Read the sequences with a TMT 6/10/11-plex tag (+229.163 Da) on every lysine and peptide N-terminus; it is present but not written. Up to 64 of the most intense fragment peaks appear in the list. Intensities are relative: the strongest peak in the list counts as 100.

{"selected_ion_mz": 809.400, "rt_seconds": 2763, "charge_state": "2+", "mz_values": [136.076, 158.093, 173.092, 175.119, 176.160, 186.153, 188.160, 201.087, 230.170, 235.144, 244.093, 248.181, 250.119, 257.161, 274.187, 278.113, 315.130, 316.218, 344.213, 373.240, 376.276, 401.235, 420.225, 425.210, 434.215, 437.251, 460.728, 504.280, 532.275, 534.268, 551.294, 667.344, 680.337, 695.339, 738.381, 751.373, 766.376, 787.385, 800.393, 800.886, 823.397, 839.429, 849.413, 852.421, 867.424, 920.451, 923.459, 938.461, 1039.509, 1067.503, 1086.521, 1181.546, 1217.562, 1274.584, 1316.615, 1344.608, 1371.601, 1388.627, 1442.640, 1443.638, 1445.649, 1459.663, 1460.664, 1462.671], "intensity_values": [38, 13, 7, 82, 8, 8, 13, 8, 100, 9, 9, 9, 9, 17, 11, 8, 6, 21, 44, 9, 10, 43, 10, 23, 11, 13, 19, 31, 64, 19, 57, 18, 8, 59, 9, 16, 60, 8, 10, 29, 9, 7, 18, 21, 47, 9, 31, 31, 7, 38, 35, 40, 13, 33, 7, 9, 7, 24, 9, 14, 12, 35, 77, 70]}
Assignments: 175.12 is y1+ +R; 274.19 is y2+ +V; 437.25 is y3+ +Y; 551.29 is y4+ +N; 680.34 is y5+ +E; 751.37 is y6+ +A; 852.42 is y7+ +T; 923.46 is y8+ +A; 1086.52 is y9+ +Y; 1217.56 is y10+ +M; 1274.58 is y11+ +G; 344.21 is b1+ +N; 401.24 is b2+ +G; 532.28 is b3+ +M; 695.34 is b4+ +Y; 766.38 is b5+ +A; 867.42 is b6+ +T; 938.46 is b7+ +A; 1067.50 is b8+ +E; 1181.55 is b9+ +N; 1344.61 is b10+ +Y; 158.09 is y1-NH3+; 257.16 is y2-NH3+; 420.23 is y3-NH3+; 534.27 is y4-NH3+; 849.41 is b6-H2O+; 920.45 is b7-H2O+; 316.22 is a1+; 373.24 is a2+; 504.28 is a3+; 667.34 is a4+; 738.38 is a5+; 839.43 is a6+; 1039.51 is a8+; 1316.62 is a10+; 800.39 is precursor-H2O++; 800.89 is precursor-NH3++; 173.09 is AT internal; 201.09 is AE internal; 244.09 is EN internal; 250.12 is NY-CO internal; 278.11 is NY internal; 315.13 is AEN internal; 136.08 is Imm-Y; 230.17 is tag ion
Sequence: NGMYATAENYVR, 99%
Modifications: only the fixed ones; Formula: C67[13C]4H109N18[15N]O22S; Calculated monoisotopic mass: 1616.7820 Da; Matched intensity: 76%; Cleavages seen: 11 of 11; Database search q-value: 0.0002; Residues the ladder does not order: none

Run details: The sample was obtained from Drosophila melanogaster. Sample details: run type: fraction series; strain: w1118; material: thorax (skeletal muscle), male; mixed conditions: age 1 week and 8 weeks; fraction: 15. Digested with trypsin. Fragmentation was carried out by HCD, with Orbitrap Fusion as the instrument.